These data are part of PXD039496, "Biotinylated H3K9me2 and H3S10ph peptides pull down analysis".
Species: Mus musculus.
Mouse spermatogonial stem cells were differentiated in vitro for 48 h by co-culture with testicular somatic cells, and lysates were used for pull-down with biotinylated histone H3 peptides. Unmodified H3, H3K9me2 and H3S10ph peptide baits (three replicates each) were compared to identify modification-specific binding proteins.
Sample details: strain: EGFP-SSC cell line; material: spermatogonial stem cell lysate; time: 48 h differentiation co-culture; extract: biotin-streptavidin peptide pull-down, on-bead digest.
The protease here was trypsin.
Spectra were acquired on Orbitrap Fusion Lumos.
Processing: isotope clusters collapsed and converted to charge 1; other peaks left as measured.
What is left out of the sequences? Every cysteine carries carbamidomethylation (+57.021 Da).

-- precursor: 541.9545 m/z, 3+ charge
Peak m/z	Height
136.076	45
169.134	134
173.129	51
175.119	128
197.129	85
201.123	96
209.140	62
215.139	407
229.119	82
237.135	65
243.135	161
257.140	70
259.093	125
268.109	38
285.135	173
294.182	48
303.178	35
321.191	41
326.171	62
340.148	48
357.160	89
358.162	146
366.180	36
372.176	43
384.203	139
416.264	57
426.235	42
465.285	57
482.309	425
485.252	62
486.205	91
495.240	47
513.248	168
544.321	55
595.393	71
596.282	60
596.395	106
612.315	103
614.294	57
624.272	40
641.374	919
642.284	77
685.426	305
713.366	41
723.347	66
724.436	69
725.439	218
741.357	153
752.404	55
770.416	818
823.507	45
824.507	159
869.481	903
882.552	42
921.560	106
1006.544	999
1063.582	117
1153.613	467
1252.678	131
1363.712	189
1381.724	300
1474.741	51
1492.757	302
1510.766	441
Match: IEEVFHVEPQLQR
ID confidence: firm, 99%
Calculated mass: 1622.8417 Da
Precursor mass error: +0.0 ppm
Cleavages seen: 12 of 12
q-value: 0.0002
Organism: Mus musculus
Measured neutral mass: 1622.842 Da
Marked peaks: y8 = 1006.544, y5 = 641.374, y7 = 869.481, y6 = 770.416, y9 = 1153.613, y12 = 1510.766, a2 = 215.139, y12-H2O = 1492.757, y11 = 1381.724, y11-H2O = 1363.712, internal-FH = 285.135, internal-EVFH = 513.248, b2 = 243.135, internal-EEV = 358.162, internal-VFH = 384.203, y10 = 1252.678, y1 = 175.119, internal-EE = 259.093, internal-EV-CO = 201.123, internal-EV = 229.119, internal-FH-CO = 257.140, internal-HV = 237.135, internal-VEP = 326.171, internal-HV-CO = 209.140, b10-NH3^2+ = 596.282, y3 = 416.264, y6-H2O = 752.404, y4 = 544.321, internal-EEV-H2O = 340.148, b3 = 372.176, y5^2+ = 321.191, internal-HVE = 366.180, y2 = 303.178